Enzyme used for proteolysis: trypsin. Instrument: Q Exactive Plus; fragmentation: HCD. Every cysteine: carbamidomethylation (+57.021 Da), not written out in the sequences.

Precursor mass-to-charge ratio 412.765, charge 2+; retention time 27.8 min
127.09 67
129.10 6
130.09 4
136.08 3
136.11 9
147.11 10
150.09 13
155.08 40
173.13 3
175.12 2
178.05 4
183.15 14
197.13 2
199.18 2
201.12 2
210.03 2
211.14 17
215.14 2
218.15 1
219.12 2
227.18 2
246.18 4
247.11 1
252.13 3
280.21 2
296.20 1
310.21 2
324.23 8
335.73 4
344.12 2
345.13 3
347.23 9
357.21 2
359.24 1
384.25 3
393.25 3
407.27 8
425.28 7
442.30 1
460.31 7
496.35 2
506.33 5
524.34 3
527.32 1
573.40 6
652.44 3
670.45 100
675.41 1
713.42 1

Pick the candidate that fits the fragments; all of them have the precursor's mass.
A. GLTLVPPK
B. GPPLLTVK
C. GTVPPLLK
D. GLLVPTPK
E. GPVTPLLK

Choice B (GPPLLTVK).

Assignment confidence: 99%
Fragment assignments: 127.09 a2; 129.10 y1-H2O; 130.09 y1-NH3; 147.11 y1; 155.08 b2; 173.13 TV-CO internal; 183.15 PL-CO internal; 197.13 LT-H2O internal; 199.18 LL-CO internal; 201.12 TV internal; 211.14 PL internal; 215.14 LT internal; 227.18 LL internal; 246.18 y2; 252.13 b3; 324.23 PLL internal; 335.73 y6^2; 347.23 y3; 384.25 y7^2; 425.28 PLLT internal; 442.30 y4-H2O; 460.31 y4; 524.34 PLLTV internal; 573.40 y5; 652.44 y6-H2O; 670.45 y6